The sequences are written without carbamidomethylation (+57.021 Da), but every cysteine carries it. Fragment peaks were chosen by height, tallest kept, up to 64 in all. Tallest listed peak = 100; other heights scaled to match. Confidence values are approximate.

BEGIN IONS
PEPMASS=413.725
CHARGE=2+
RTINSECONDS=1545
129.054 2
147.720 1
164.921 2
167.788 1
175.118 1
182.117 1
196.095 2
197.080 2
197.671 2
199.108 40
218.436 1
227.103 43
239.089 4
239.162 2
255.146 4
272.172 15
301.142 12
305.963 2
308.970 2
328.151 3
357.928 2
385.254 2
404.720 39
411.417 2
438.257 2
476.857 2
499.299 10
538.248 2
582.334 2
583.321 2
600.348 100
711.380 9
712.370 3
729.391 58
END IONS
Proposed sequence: PETNIPR
Confidence in the match: almost certain
Modified residues: none | Elemental formula: C35H59N11O12 | Intensity explained: 88% | Bonds covered: 6 of 6 | Protein match: Coenzyme Q-binding protein COQ10 homolog B, mitochondrial (COQ10B, Q9H8M1) | Organism: Homo sapiens | Precursor neutral mass: 825.435 Da | Order not shown by the fragments: none
Annotated peaks: 175.118 -> y1, 199.108 -> a2, 227.103 -> b2, 255.146 -> y2-NH3, 272.172 -> y2, 328.151 -> b3, 385.254 -> y3, 404.720 -> prec-H2O²⁺, 499.299 -> y4, 538.248 -> b5-NH3, 582.334 -> y5-H2O, 583.321 -> y5-NH3, 600.348 -> y5, 711.380 -> y6-H2O, 712.370 -> y6-NH3, 729.391 -> y6

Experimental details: The sample originates from Homo sapiens. Fragmented by HCD.